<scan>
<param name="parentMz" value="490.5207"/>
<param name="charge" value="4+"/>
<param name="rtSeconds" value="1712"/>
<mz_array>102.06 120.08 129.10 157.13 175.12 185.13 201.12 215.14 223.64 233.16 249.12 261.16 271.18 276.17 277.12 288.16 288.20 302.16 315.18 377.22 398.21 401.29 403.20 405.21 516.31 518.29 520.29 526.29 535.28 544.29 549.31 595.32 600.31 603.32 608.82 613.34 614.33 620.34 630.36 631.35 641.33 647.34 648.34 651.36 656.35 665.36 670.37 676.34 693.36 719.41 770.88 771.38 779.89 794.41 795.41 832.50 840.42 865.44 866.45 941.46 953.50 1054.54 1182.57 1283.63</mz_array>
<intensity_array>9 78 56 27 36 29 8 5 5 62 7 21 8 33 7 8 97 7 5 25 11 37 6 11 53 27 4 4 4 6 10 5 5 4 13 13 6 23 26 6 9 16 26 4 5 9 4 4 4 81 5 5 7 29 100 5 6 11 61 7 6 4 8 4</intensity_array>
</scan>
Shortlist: {"FKTPENEKLELNDIIR": 0.98}
PTMs: none | Molecular formula: C87H143N23O28 | Cleavages seen: 10 of 15 | Source protein: Glutamate--tRNA ligase (gltX, F0RHB1) | Protein's organism: Cellulophaga lytica | Order taken from the database: F1-K2, P4-E5, N6-L9
What each peak is: {"E immonium": 102.06, "F immonium": 120.08, "y1": 175.12, "y2-NH3": 271.18, "b2": 276.17, "y2": 288.20, "b5(2+)": 302.16, "b3": 377.22, "y3": 401.29, "y4": 516.31, "b9(2+)": 544.29, "b10-NH3(2+)": 600.31, "b5": 603.32, "b10(2+)": 608.82, "y5-NH3": 613.34, "y5": 630.36, "b11-H2O(2+)": 656.35, "b11(2+)": 665.36, "b13-NH3(2+)": 771.38, "b13(2+)": 779.89}

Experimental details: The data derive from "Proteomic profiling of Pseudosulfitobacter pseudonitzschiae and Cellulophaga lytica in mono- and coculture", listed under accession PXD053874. Species in the dataset: Cellulophaga lytica and Pseudosulfitobacter pseudonitzschiae. Experimental condition: material: cells from agar colonies; medium: RMAR agar (1.2% agar). Proteins were cut into peptides with trypsin. Instrument: Orbitrap Exploris 480, HCD.